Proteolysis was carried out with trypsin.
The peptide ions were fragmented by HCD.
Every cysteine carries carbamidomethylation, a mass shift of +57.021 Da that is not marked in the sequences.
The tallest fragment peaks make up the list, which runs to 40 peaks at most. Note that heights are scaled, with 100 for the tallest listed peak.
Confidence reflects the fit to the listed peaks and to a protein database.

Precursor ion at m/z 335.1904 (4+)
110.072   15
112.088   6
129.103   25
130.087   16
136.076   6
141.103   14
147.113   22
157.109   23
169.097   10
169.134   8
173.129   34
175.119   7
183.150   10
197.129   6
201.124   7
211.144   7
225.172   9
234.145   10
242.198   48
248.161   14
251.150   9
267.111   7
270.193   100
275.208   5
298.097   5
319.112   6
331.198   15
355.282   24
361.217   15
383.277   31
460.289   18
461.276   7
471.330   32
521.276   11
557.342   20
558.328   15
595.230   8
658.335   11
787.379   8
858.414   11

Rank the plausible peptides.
{"RLLPAEHCITK": "confident"}

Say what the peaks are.
270.193 is b2 | 242.198 is a2 | 383.277 is b3 | 129.103 is y1-H2O | 355.282 is a3 | 147.113 is y1 | 130.087 is y1-NH3 | 110.072 is immonium H | 248.161 is y2 | 141.103 is int. PA-CO | 858.414 is y7 | 521.276 is y4 | 658.335 is y5 | 183.150 is int. LP-CO | 169.097 is int. PA | 787.379 is y6 | 595.230 is int. PAEHC | 267.111 is int. EH | 211.144 is int. LP | 112.088 is immonium R-NH3 | 298.097 is int. HC